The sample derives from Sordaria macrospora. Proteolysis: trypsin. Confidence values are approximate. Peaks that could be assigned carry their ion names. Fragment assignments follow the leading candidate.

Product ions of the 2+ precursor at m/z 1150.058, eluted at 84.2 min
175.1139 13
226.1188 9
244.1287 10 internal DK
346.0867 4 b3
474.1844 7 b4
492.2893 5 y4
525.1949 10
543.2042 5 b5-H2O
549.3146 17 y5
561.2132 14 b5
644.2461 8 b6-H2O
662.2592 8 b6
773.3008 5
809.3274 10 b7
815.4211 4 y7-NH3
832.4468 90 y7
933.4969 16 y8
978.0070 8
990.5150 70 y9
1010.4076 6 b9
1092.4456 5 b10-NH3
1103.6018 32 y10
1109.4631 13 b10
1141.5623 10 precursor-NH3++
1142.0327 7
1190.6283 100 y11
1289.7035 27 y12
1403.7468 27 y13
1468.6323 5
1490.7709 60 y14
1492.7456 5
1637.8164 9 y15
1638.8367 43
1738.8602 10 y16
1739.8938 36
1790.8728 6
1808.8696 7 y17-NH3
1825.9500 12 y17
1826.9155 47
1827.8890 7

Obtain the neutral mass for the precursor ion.
Taking the proton mass 1.00728 off the m/z and then multiplying by 2 gives 2298.101 Da.

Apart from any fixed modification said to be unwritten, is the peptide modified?
No.

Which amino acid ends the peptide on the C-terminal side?
Arginine, written R.

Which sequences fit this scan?
#1 DDDKSTFSNVSLGTPWGGFLR (secure)

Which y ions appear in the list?
y4, y5, y7, y8, y9, y10, y11, y12, y13, y14, y15, y16 and y17.

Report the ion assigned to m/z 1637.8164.
The peak at m/z 1637.8164 comes from y15, that is, the last 15 residues (FSNVSLGTPWGGFLR), charge 1+.

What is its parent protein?
Alpha-galactosidase (SMACR_05810, A0A8S8ZLT1), residues 176 to 196.